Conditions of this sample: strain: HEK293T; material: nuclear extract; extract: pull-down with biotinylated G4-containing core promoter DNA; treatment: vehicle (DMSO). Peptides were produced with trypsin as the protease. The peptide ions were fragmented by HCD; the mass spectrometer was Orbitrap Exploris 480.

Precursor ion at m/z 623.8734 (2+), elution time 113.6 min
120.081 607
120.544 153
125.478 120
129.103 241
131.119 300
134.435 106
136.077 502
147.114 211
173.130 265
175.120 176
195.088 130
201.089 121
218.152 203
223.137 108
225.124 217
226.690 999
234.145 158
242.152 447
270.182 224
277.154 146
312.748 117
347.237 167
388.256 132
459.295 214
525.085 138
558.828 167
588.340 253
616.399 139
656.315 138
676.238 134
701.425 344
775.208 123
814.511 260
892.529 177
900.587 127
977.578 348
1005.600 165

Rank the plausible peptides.
VGIYLLEAGLAK, probability 99%

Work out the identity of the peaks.
147.11 is y1 | 218.15 is y2 | 388.26 is y4 | 459.30 is y5 | 588.34 is y6 | 701.43 is y7 | 814.51 is y8 | 977.58 is y9 | 270.18 is b3 | 129.10 is a2 | 242.15 is int. AGL | 136.08 is immonium Y

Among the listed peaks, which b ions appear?
b3.

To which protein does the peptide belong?
E3 ubiquitin-protein ligase SHPRH (SHPRH, Q149N8), residues 212 to 223.